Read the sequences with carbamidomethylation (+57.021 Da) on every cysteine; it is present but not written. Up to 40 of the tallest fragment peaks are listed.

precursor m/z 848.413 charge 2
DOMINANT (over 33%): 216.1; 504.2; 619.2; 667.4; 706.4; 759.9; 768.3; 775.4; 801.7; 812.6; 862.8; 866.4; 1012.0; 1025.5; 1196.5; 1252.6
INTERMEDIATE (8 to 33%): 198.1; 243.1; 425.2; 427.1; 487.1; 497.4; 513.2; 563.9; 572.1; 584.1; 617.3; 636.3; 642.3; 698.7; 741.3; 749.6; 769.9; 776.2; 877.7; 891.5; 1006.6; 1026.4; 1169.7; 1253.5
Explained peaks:
m/z 198.1: b2-H2O
m/z 216.1: b2
m/z 427.1: b4-NH3
m/z 487.1: y4-NH3
m/z 504.2: y4
m/z 513.2: y9++
m/z 667.4: y5
m/z 741.3: b8-NH3 or y14++
m/z 768.3: y6
m/z 1025.5: y9
m/z 1252.6: y12
m/z 1253.5: y12 isotope
Potential peptides:
#1 NTEVGGLSGITYNQDK | strong, 90%
Theoretical neutral mass: 1694.8111 Da | Matched intensity: 35% | Backbone bonds with an ion: 6 of 15 | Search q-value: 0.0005 | From protein: Phytase-like domain-containing protein (Tery_0187, Q119Z6) | Observed mass: 1694.811 Da | Order not fixed by the main ion series: N1-T2, E3-V4, G5-L7, S8-I10, N13-K16

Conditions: organism=Trichodesmium erythraeum IMS101. Experimental condition: strain: IMS101. Enzyme used for proteolysis: trypsin. Spectrometer: Orbitrap Fusion. The fragment scans are low resolution (about ±0.5 m/z).